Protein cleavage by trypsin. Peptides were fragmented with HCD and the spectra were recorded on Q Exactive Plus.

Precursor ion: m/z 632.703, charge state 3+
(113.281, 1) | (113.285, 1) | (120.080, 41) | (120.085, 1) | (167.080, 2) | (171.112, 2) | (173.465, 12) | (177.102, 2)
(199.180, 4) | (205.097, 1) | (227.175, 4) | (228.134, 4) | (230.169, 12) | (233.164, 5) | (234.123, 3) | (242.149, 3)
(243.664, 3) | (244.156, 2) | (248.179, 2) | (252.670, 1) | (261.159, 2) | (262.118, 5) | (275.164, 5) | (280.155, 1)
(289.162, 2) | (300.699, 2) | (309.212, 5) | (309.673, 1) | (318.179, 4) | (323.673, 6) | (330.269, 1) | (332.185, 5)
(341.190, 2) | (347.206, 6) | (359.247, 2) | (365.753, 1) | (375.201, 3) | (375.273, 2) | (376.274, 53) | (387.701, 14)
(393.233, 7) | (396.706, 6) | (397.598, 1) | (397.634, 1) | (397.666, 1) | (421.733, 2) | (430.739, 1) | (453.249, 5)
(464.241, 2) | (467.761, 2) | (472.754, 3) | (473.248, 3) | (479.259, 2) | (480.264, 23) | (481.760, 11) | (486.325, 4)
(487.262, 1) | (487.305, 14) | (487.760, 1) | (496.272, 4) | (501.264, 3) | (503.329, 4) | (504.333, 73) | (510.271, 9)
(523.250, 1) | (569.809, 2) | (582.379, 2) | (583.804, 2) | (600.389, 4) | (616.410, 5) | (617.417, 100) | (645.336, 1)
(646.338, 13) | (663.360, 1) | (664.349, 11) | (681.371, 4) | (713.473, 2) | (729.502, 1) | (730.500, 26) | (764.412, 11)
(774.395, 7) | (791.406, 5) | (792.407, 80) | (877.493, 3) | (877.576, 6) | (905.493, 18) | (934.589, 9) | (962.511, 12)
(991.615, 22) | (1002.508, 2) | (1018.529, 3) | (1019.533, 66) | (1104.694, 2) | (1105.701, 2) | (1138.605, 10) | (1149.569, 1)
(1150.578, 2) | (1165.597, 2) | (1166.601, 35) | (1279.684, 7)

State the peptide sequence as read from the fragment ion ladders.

The precursor, m/z 632.703 with charge state 3+, has neutral mass 1895.087 Da.

Series: y; read from: C-terminus; start: water plus a proton (19.018):
y1 376.274: +357.256 = K(+229.16)
y2 504.333: +128.059 = Q
y3 617.417: +113.084 = L/I
y4 730.500: +113.083 = L/I
y5 877.576: +147.076 = F
y6 934.589: +57.013 = G
y7 991.615: +57.026 = G
y8 1104.694: +113.079 = L/I
From the end of the y ladder to the whole peptide (MH+): 791.40 = unidentified residues

The b ions, taken from the N-terminus, build up from a proton (1.007):
b1 393.233: +392.226 = Y with the terminal +229.16
b2 480.264: +87.031 = S
b4 664.349: +184.085 = a gap that fits P + S (order open)
b5 792.407: +128.058 = Q
b6 905.493: +113.086 = L/I
b7 962.511: +57.018 = G
b8 1019.533: +57.022 = G
b9 1166.601: +147.068 = F
b10 1279.684: +113.083 = L/I
The gap from the last b ion to the whole peptide (MH+, less water) is 598.40, which corresponds to unidentified residues

Putting the steps together: (tmt)-YS[184.085]QLGGFLLQK(tmt). This is not a full sequence. Leu and Ile weigh the same, so both are written L.

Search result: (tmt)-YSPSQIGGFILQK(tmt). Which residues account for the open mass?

184.085 Da is PS, whose residues add up to 184.085.
Its calculated mass is 1895.092 Da, and the precursor gives 1895.087.

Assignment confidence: 0.99
Fragment assignments: 120.080 F immonium, 171.112 internal IG, 177.102 internal GF-CO, 199.180 internal IL-CO, 205.097 internal GF, 227.175 internal IL, 228.134 internal IGG, 230.169 whole tag, 233.164 internal FI-CO, 242.149 internal QI, 244.156 y2-NH3++, 252.670 y2++, 261.159 internal FI, 262.118 internal GGF, 300.699 y3-NH3++, 309.212 y3++, 318.179 internal GFI, 359.247 y1-NH3, 365.753 y4++, 375.201 internal IGGF, 376.274 y1, 393.233 b1, 480.264 b2, 486.325 y2-H2O, 487.305 y2-NH3, 504.333 y2, 600.389 y3-NH3, 617.417 y3, 646.338 b4-H2O, 664.349 b4, 713.473 y4-NH3, 730.500 y4, 764.412 a5, 774.395 b5-H2O, 792.407 b5, 877.493 a6, 877.576 y5, 905.493 b6, 934.589 y6, 962.511 b7, 991.615 y7, 1002.508 b8-NH3, 1019.533 b8, 1104.694 y8, 1105.701 y8 iso1, 1138.605 a9, 1149.569 b9-NH3, 1150.578 b9-NH3 iso1, 1166.601 b9, 1279.684 b10